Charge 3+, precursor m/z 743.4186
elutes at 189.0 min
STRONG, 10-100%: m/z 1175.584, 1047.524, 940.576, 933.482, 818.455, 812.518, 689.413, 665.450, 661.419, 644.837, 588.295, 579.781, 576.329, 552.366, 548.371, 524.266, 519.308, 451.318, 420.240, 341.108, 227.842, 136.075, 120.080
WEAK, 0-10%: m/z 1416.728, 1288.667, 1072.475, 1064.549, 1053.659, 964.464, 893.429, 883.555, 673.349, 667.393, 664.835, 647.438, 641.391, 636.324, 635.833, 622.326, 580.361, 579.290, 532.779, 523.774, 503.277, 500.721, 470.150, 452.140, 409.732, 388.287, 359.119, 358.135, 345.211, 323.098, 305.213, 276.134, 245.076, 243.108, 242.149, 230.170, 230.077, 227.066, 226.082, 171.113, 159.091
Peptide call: [TMTpro]-DVGIEDNQLGAFLTK[TMTpro] [99%]
Modified residues: a TMTpro tag on the N-terminus and a TMTpro tag on K15; Theoretical neutral mass: 2227.2345 Da; Intensity explained: 72%; Bond coverage: 14 of 14; Source protein: Transcription termination factor 3, mitochondrial (MTERF3, Q96E29); Location: 197-211; Precursor neutral mass: 2227.234 Da
Annotation: imm. F (120.080), internal GI (171.113), internal ED-H2O (227.066), internal DN (230.077), internal QL (242.149), internal NQ (243.108), internal ED (245.076), internal GAF (276.134), intact tag (305.213), internal EDN-H2O (341.108), internal DNQ (358.135), internal EDN (359.119), b1 (420.240), y1 (451.318), b2 (519.308), y2 (552.366), b3 (576.329), y3-H2O (647.438), a4 (661.419), y3 (665.450), b4 (689.413), y4 (812.518), b5 (818.455), y5 (883.555), b6 (933.482), y6 (940.576), b7 (1047.524), y7 (1053.659), b8 (1175.584), b9 (1288.667), b11 (1416.728)

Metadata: The sample was taken from Homo sapiens. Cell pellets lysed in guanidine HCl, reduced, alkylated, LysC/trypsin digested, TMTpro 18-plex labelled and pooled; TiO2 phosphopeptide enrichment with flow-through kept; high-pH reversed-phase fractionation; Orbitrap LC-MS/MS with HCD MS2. Sample details: method: TMTpro 18-plex, Orbitrap HCD MS2. Peptides were produced with trypsin as the protease. Fragmentation used: HCD.